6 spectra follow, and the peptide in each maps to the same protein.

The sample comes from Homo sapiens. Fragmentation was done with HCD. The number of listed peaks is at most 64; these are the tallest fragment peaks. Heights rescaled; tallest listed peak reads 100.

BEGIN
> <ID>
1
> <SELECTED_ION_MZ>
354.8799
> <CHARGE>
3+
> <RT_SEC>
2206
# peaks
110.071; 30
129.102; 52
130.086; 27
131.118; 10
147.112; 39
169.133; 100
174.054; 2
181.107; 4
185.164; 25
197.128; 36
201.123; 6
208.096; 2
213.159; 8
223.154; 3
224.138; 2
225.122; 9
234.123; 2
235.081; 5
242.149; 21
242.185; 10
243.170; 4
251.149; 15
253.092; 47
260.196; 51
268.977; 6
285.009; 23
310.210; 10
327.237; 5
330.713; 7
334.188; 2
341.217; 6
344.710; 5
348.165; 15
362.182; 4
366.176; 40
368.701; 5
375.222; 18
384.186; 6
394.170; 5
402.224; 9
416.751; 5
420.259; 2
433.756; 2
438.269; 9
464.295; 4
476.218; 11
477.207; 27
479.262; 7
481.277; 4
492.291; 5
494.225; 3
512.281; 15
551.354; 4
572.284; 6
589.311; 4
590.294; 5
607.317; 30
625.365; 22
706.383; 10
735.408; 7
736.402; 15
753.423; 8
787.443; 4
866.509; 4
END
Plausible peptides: {"PVLQLHDLK": "99%"}
Assignments: 169.133: a2; 129.102: y1-H2O; 260.196: y2; 253.092: int. HD; 366.176: int. LHD; 147.112: y1; 197.128: b2; 110.071: immonium H; 130.086: y1-NH3; 185.164: int. VL-CO; 625.365: y5; 242.149: int. LQ; 375.222: y3; 512.281: y4; 736.402: y6-NH3; 251.149: int. LH; 242.185: y2-H2O; 310.210: b3; 438.269: b4; 402.224: b7 2+; 753.423: y6; 213.159: int. VL; 735.408: y6-H2O; 479.262: int. LHDL; 341.217: int. VLQ; 492.291: int. LQLH; 344.710: b6 2+; 368.701: y6-NH3 2+; 551.354: b5; 866.509: y7; 243.170: y2-NH3; 223.154: int. LH-CO; 433.756: y7 2+; 420.259: b4-H2O

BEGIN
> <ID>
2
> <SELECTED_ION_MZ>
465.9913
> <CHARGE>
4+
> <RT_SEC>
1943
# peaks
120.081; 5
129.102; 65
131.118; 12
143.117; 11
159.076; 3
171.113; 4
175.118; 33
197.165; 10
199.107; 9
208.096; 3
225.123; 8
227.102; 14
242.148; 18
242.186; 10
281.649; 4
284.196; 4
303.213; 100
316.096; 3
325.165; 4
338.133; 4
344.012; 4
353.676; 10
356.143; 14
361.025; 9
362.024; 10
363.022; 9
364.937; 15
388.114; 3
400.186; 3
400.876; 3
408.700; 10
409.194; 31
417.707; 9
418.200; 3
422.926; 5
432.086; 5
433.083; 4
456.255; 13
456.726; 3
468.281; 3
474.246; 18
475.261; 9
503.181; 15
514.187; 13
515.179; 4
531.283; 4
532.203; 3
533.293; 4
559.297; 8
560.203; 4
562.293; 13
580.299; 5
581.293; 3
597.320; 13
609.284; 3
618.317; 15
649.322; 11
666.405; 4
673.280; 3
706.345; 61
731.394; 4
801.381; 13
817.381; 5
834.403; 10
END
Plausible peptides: {"KLPEEM(+15.99)GLLQGSSGDKR": "99%"}
Assignments: 303.213: y2; 706.345: y7; 175.118: y1; 409.194: y8-NH3 2+; 474.246: y9 2+; 242.148: int. LQ; 503.181: int. PEEM(+15.99); 227.102: int. PE; 356.143: int. PEE; 801.381: b7; 597.320: b5; 562.293: y5; 649.322: y6; 143.117: int. GL-CO; 353.676: y7 2+; 242.186: b2; 834.403: y8; 408.700: y8-H2O 2+; 199.107: int. PE-CO; 417.707: y8 2+; 475.261: y4; 559.297: y11 2+; 817.381: y8-NH3; 580.299: b5-NH3; 560.203: int. PEEM(+15.99)G; 284.196: int. GLL; 281.649: y5 2+; 325.165: y6 2+; 171.113: int. GL; 338.133: int. PEE-H2O; 673.280: int. PEEM(+15.99)GL; 468.281: b4

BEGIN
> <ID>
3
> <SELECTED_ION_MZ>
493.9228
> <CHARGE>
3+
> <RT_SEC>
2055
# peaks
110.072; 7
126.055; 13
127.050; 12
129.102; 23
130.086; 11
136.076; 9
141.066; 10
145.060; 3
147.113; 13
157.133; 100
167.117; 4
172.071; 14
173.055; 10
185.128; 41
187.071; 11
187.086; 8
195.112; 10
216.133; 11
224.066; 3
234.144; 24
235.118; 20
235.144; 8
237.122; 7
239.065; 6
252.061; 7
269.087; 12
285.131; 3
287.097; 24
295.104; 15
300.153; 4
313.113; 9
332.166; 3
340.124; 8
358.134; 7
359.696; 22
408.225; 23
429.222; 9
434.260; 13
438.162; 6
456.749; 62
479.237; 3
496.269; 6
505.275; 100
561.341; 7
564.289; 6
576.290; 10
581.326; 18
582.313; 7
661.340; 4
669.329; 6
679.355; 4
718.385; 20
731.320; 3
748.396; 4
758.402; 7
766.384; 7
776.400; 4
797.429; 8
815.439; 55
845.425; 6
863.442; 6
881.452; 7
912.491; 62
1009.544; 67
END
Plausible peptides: {"LADGNPPPHFSISK": "99%"}
Assignments: 505.275: y9 2+; 157.133: a2; 1009.544: y9; 912.491: y8; 456.749: y8 2+; 815.439: y7; 185.128: b2; 234.144: y2; 287.097: int. DGN; 129.102: y1-H2O; 408.225: y7 2+; 359.696: y6 2+; 235.118: int. PH; 718.385: y6; 581.326: y5; 172.071: int. GN; 147.113: y1; 434.260: y4; 216.133: y2-H2O; 130.086: y1-NH3; 187.071: int. AD; 173.055: int. DG; 195.112: int. PP; 576.290: int. PPPHF; 429.222: int. PPPH; 797.429: y7-H2O; 358.134: int. ADGN; 110.072: immonium H; 496.269: y9-H2O 2+; 669.329: int. PHFSIS; 167.117: b2-H2O; 679.355: int. PPHFSI; 300.153: b3; 285.131: int. HF; 479.237: int. PPHF; 145.060: int. DG-CO

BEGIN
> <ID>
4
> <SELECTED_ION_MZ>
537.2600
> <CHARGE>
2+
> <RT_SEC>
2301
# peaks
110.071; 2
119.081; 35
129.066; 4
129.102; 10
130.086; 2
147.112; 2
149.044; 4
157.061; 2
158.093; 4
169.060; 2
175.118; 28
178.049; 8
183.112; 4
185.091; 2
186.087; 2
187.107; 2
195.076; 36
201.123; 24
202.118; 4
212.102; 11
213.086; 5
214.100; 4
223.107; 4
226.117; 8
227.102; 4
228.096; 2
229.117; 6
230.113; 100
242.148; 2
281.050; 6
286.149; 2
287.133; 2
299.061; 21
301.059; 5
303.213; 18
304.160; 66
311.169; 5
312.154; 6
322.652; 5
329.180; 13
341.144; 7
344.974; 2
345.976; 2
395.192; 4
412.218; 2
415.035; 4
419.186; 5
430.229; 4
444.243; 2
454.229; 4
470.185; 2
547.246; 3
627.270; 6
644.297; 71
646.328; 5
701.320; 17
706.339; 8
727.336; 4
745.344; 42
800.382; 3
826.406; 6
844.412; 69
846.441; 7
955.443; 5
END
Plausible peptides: {"TQVTPQDER": "90%"}
Assignments: 230.113: b2; 644.297: y5; 844.412: y7; 304.160: y2; 745.344: y6; 175.118: y1; 201.123: int. VT; 329.180: b3; 212.102: b2-H2O; 226.117: int. PQ; 341.144: int. PQD; 312.154: b3-NH3; 627.270: y5-NH3; 826.406: y7-H2O; 419.186: y3; 322.652: y5 2+; 955.443: y8-NH3; 311.169: b3-H2O; 213.086: b2-NH3; 202.118: a2; 183.112: int. VT-H2O; 158.093: y1-NH3; 727.336: y6-H2O; 430.229: b4; 547.246: y4; 470.185: int. PQDE; 286.149: y2-H2O; 412.218: b4-H2O; 287.133: y2-NH3

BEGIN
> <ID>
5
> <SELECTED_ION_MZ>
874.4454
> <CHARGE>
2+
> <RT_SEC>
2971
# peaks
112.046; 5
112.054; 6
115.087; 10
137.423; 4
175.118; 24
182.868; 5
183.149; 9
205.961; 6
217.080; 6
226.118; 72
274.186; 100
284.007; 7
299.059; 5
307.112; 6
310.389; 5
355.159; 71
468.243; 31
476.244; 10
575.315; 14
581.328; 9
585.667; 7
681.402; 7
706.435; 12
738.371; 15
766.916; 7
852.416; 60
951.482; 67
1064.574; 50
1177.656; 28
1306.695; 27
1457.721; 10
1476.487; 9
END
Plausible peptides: {"SEPQELLVNYVSDVR": "99%"}
Assignments: 274.186: y2; 226.118: int. PQ; 355.159: int. EPQ; 951.482: y8; 852.416: y7; 1064.574: y9; 468.243: int. PQEL; 1177.656: y10; 1306.695: y11; 175.118: y1; 738.371: y6; 575.315: y5; 476.244: y4; 581.328: int. PQELL; 217.080: b2

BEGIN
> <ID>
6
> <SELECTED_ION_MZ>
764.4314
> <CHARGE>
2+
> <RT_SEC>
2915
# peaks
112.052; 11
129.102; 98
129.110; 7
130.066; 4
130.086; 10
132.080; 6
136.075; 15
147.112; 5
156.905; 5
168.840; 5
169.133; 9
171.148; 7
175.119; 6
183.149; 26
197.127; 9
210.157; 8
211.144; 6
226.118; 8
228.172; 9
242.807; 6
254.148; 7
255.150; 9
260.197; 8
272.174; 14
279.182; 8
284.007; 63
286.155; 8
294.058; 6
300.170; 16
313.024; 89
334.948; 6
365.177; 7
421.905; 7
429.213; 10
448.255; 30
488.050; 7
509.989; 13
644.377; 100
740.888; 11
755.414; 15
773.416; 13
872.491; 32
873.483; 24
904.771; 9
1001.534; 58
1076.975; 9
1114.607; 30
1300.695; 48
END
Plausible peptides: {"KVWLEVEPVGMLK": "99%"}
Assignments: 644.377: y6; 129.102: y1-H2O; 1001.534: y9; 1300.695: y11; 872.491: y8; 448.255: y4; 1114.607: y10; 300.170: int. WL; 755.414: precursor-H2O 2+; 272.174: int. WL-CO; 773.416: y7; 429.213: int. WLE; 130.086: y1-NH3; 197.127: int. PV; 169.133: int. PV-CO; 228.172: b2; 260.197: y2; 286.155: int. VW; 210.157: b2-H2O; 254.148: int. PVG; 211.144: b2-NH3; 147.112: y1

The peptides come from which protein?
Cell surface glycoprotein MUC18 (MCAM, P43121).

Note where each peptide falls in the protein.
TQVTPQDER (104-112), KVWLEVEPVGMLK (251-263), LADGNPPPHFSISK (273-286), SEPQELLVNYVSDVR (333-347), PVLQLHDLK (390-398), KLPEEMGLLQGSSGDKR (616-632).

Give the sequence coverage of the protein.
Residue count: 77 covered of 646 total (12%).